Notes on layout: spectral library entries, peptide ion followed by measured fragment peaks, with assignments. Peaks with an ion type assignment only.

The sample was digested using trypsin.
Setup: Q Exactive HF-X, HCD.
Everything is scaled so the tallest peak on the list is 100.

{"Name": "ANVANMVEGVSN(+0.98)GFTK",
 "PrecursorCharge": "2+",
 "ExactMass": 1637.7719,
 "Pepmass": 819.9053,
 "ms2": [[147.114, 14.5, "y1"], [186.090, 100.0, "b2"], [285.159, 73.2, "b3"], [356.195, 14.8, "b4"], [452.256, 24.6, "y4"], [453.210, 22.6, "b5-NH3"], [584.254, 13.6, "b6-NH3"], [601.285, 13.7, "b6"], [654.318, 31.9, "y6"], [682.348, 11.3, "b7-H2O"], [810.410, 39.9, "y8"], [939.454, 52.2, "y9"], [1038.524, 43.3, "y10"], [1169.564, 20.2, "y11"], [1283.612, 25.9, "y12"], [1354.652, 23.6, "y13"]]}
Estimated probability: 0.98

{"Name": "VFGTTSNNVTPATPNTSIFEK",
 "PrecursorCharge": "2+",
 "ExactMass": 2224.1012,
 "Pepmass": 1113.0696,
 "ms2": [[147.114, 6.4, "y1"], [219.152, 5.1, "a2"], [247.147, 4.5, "b2"], [423.229, 14.8, "y3"], [488.256, 6.7, "b5-H2O"], [536.313, 5.1, "y4"], [623.353, 5.4, "y5"], [707.347, 6.8, "b7"], [724.391, 4.1, "y6"], [804.364, 9.9, "b8-NH3"], [821.388, 11.5, "b8"], [902.443, 8.1, "b9-H2O"], [903.435, 7.3, "b9-NH3"], [920.459, 12.5, "b9"], [935.495, 53.9, "y8"], [1003.498, 9.1, "b10-H2O"], [1004.491, 10.3, "b10-NH3"], [1021.515, 8.6, "b10"], [1036.540, 13.4, "y9"], [1186.615, 4.4, "y11-H2O"], [1204.635, 100.0, "y11"], [1305.685, 54.2, "y12"], [1404.754, 10.6, "y13"], [1518.805, 7.1, "y14"], [1719.860, 4.3, "y16"]]}
Estimated probability: 0.99